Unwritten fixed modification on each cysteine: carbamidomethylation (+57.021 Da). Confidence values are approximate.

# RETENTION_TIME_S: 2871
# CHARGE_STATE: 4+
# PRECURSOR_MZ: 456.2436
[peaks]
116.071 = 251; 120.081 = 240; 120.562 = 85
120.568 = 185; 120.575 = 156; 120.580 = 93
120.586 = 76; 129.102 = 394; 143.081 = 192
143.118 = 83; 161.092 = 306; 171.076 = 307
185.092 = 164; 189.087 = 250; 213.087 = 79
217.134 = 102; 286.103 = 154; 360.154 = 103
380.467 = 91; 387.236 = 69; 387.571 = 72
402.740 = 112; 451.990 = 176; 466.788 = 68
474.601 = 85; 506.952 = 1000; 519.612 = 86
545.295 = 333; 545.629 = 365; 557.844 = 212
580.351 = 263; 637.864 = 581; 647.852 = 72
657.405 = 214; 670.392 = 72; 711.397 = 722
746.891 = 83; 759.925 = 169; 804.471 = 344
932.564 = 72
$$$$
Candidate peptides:
- STDPFDGGIKFSVRPAK (0.99)
Elemental formula: C82H128N22O25
Calculated monoisotopic mass: 1820.9421 Da
Error: +1.8 ppm
Matched intensity: 79%
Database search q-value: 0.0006
Protein match: Chromosome condensation protein dpy-27 (dpy-27, P48996)
Species: Caenorhabditis elegans
Residues whose order the peaks leave open: S1-T2, G7-I9, S12-K17
Matched peaks: 120.081 -> F immonium, 129.102 -> y1-H2O, 161.092 -> a2, 171.076 -> b2-H2O, 185.092 -> internal DP-CO, 189.087 -> b2, 213.087 -> internal DP, 286.103 -> b3-H2O, 360.154 -> internal DPF, 380.467 -> y14++++, 387.236 -> y11+++, 387.571 -> y11+++ 13C, 402.740 -> y7++, 451.990 -> p-NH3++++, 466.788 -> y8++, 474.601 -> y13+++, 506.952 -> y14+++, 545.295 -> y15+++, 545.629 -> y15+++ 13C, 580.351 -> y11++, 637.864 -> y12++, 657.405 -> y6, 711.397 -> y13++, 759.925 -> y14++, 804.471 -> y7, 932.564 -> y8

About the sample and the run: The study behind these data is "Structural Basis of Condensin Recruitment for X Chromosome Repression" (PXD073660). Sample organism: Caenorhabditis elegans. Recombinant proteins cross-linked with 0.5 mM BS3, cross-linked bands excised from SDS-PAGE, in-gel trypsin digest; Vanquish Neo with 50 cm µPAC Neo column, 60 min gradient; Orbitrap Ascend DDA, stepped HCD. Conditions of this sample: treatment: BS3 cross-linking; dose: 0.5 mM BS3; extract: in-gel trypsin digest of cross-linked bands. The peptides result from digestion with trypsin. Data acquired on Orbitrap Ascend.